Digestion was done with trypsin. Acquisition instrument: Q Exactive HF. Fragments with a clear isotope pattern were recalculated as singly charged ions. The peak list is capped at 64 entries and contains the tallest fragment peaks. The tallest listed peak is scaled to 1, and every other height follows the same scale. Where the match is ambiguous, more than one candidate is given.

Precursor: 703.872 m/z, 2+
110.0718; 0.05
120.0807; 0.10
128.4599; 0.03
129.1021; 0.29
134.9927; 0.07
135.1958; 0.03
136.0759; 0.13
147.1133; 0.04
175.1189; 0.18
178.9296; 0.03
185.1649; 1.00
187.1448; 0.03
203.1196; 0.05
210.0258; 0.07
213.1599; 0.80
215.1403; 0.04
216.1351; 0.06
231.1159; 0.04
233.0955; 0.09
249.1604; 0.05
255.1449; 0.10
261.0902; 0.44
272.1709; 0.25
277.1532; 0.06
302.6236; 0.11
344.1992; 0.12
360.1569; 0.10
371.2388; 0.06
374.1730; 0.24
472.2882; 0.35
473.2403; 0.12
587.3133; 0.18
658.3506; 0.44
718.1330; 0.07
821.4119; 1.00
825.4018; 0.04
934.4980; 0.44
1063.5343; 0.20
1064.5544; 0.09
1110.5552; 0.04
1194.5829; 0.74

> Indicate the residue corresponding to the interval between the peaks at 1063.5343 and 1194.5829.
For a gap of 131.0486, the match is methionine (M), with residue mass 131.0405.

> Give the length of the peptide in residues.
12 residues.

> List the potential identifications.
IVMELYADTVPR
How sure: 0.99
Other contenders: -

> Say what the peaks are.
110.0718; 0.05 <none>
120.0807; 0.10 <none>
128.4599; 0.03 <none>
129.1021; 0.29 <none>
134.9927; 0.07 <none>
135.1958; 0.03 <none>
136.0759; 0.13 <imm. Y>
147.1133; 0.04 <none>
175.1189; 0.18 <y(1)>
178.9296; 0.03 <none>
185.1649; 1.00 <a(2)>
187.1448; 0.03 <none>
203.1196; 0.05 <VM-CO internal>
210.0258; 0.07 <none>
213.1599; 0.80 <b(2)>
215.1403; 0.04 <none>
216.1351; 0.06 <none>
231.1159; 0.04 <VM internal>
233.0955; 0.09 <ME-CO internal>
249.1604; 0.05 <LY-CO internal>
255.1449; 0.10 <y(2)-NH3>
261.0902; 0.44 <ME internal>
272.1709; 0.25 <y(2)>
277.1532; 0.06 <LY internal>
302.6236; 0.11 <none>
344.1992; 0.12 <b(3)>
360.1569; 0.10 <VME internal>
371.2388; 0.06 <y(3)>
374.1730; 0.24 <MEL internal>
472.2882; 0.35 <y(4)>
473.2403; 0.12 <b(4)>
587.3133; 0.18 <y(5)>
658.3506; 0.44 <y(6)>
718.1330; 0.07 <none>
821.4119; 1.00 <y(7)>
825.4018; 0.04 <none>
934.4980; 0.44 <y(8)>
1063.5343; 0.20 <y(9)>
1064.5544; 0.09 <none>
1110.5552; 0.04 <none>
1194.5829; 0.74 <y(10)>

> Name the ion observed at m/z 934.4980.
m/z 934.4980 represents y(8), namely the last 8 residues (LYADTVPR), charge 1+.

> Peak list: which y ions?
y1, y2, y3, y4, y5, y6, y7, y8, y9 and y10.

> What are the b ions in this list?
b2, b3 and b4.

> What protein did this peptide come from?
Peptidyl-prolyl cis-trans isomerase (LOC100844579, I1HWJ6), residues 20 to 31.